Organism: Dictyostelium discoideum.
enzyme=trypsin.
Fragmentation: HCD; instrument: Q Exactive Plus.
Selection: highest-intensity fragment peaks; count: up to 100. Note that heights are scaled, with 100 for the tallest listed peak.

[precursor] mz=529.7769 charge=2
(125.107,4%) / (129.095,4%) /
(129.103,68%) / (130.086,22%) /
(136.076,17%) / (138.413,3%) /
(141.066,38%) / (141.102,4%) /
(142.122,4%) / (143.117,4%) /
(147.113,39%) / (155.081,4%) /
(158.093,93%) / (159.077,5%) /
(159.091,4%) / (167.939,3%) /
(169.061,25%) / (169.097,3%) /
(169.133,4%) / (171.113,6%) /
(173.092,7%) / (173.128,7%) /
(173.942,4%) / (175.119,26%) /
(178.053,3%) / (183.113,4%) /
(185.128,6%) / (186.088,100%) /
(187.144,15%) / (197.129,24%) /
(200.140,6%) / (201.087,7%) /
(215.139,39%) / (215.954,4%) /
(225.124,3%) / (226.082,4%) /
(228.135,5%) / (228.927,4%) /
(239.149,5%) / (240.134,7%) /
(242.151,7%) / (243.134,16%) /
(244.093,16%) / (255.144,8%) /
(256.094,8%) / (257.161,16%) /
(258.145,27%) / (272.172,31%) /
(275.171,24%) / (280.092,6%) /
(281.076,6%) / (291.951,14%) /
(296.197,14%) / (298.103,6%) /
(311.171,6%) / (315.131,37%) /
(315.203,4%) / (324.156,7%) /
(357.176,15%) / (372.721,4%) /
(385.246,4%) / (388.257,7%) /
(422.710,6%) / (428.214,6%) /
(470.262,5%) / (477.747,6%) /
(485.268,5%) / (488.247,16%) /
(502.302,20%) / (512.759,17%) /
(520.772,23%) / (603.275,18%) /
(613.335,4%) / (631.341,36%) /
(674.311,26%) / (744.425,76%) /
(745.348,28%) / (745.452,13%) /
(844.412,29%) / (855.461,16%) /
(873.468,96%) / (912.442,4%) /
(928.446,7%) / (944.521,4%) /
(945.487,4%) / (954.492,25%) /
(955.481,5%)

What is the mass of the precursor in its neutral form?
Computed: 1057.539 Da. Method: (m/z − 1.00728) × 2.

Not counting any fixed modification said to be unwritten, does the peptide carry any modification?
The answer is no.

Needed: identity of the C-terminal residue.
The residue is lysine (K).

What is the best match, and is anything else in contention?
#1 NAELENIQK (0.99)

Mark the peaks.
147.113 -> y1 | 275.171 -> y2 | 388.257 -> y3 | 502.302 -> y4 | 631.341 -> y5 | 744.425 -> y6 | 873.468 -> y7 | 186.088 -> b2 | 315.131 -> b3 | 428.214 -> b4 | 912.442 -> b8 | 129.103 -> y1-H2O | 130.086 -> y1-NH3 | 257.161 -> y2-H2O | 258.145 -> y2-NH3 | 485.268 -> y4-NH3 | 613.335 -> y5-H2O | 855.461 -> y7-H2O | 169.061 -> b2-NH3 | 298.103 -> b3-NH3 | 158.093 -> a2 | 520.772 -> prec-H2O++ | 173.092 -> int(AE-CO) | 200.140 -> int(NI-CO) | 201.087 -> int(AE) | 215.139 -> int(EL-CO) | 225.124 -> int(EL-H2O) | 226.082 -> int(EN-H2O) | 228.135 -> int(NI) | 242.151 -> int(IQ) | 243.134 -> int(EL) | 244.093 -> int(EN) | 357.176 -> int(LEN) | 470.262 -> int(LENI)